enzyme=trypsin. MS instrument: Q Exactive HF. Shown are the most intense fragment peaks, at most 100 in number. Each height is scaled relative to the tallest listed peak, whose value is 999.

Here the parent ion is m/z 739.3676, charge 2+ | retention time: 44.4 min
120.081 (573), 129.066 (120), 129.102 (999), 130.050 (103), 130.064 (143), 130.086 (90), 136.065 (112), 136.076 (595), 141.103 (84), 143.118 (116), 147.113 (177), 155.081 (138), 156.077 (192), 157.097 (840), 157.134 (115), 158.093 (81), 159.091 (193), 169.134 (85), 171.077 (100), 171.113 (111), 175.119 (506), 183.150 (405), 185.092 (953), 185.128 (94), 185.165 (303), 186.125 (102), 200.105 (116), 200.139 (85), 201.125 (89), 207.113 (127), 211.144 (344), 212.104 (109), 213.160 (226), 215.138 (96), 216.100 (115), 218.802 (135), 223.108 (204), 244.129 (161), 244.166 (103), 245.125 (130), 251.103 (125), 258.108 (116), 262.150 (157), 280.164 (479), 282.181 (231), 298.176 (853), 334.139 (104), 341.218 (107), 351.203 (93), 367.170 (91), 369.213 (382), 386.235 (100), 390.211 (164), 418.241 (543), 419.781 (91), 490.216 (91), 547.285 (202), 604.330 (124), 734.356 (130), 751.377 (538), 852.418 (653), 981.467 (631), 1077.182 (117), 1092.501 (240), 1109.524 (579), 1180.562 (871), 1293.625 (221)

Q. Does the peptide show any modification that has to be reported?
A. No modification to report.

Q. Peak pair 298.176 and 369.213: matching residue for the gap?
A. Observed 71.037, residue mass 71.037, matched to alanine (A).

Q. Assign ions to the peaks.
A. 175.119 y1 +R, 262.150 y2 +S, 418.241 y4 +GV, 547.285 y5 +E, 751.377 y7 +GF, 852.418 y8 +T, 981.467 y9 +E, 1109.524 y10 +Q, 1180.562 y11 +A, 185.092 b2 +SP, 298.176 b3 +L, 369.213 b4 +A, 158.093 y1-NH3, 245.125 y2-NH3, 734.356 y7-NH3, 1092.501 y10-NH3, 280.164 b3-H2O, 351.203 b4-H2O, 157.097 a2, 341.218 a4, 157.134 internal LA-CO, 183.150 internal PL-CO, 185.128 internal LA, 200.105 internal AQ, 211.144 internal PL, 244.129 internal GVS, 258.108 internal QE, 282.181 internal PLA, 334.139 internal GFE, 120.081 imm. F

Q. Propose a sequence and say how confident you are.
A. SPLAQETGFEGVSR - secure, 99%